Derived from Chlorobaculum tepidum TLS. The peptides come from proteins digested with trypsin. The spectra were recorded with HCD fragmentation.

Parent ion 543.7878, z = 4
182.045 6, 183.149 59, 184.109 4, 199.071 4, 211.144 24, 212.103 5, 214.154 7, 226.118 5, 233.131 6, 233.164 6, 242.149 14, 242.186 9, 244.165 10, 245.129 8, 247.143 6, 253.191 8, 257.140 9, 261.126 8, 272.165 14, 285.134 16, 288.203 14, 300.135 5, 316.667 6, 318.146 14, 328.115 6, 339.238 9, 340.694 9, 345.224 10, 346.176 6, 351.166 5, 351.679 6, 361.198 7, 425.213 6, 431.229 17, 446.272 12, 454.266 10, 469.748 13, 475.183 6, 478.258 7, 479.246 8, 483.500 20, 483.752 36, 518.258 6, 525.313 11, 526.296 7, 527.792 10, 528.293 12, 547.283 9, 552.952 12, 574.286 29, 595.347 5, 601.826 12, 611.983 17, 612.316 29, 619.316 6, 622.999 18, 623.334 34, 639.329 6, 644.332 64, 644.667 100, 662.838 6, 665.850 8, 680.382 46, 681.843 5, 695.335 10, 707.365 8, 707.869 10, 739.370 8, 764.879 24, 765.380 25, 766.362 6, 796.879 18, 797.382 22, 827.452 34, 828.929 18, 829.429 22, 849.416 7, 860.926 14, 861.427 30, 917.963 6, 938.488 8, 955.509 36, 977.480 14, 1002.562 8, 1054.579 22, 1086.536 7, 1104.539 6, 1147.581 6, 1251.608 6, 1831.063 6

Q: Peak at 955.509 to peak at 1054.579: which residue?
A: The residue matching the gap of 99.070 is valine (V), residue mass 99.068.

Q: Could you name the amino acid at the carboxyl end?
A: R (arginine).

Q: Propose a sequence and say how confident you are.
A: AGIPLKDM[Oxidation]EFVQFHPTGLR
Match probability: 99%

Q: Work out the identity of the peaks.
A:
214.154  a3
242.149  b3
272.165  y5^2+
288.203  y2
339.238  internal PLK
340.694  y6^2+
345.224  y3
446.272  y4
454.266  internal PLKD
469.748  y8-NH3^2+
478.258  y8^2+
483.500  y16^4+
483.752  y16^4+ isotope
525.313  y5-H2O
526.296  y5-NH3
527.792  y9^2+
528.293  y9^2+ isotope
574.286  y14^3+
611.983  y15^3+
612.316  y15^3+ isotope
644.332  y16^3+
644.667  y16^3+ isotope
665.850  y11^2+
680.382  y6
707.365  y12-CH4SO^2+
707.869  y12-CH4SO^2+ isotope
739.370  y12^2+
764.879  y13-CH4SO^2+
765.380  y13-CH4SO^2+ isotope
796.879  y13^2+
797.382  y13^2+ isotope
827.452  y7
828.929  y14-CH4SO^2+
829.429  y14-CH4SO^2+ isotope
860.926  y14^2+
938.488  y8-NH3
955.509  y8
1054.579  y9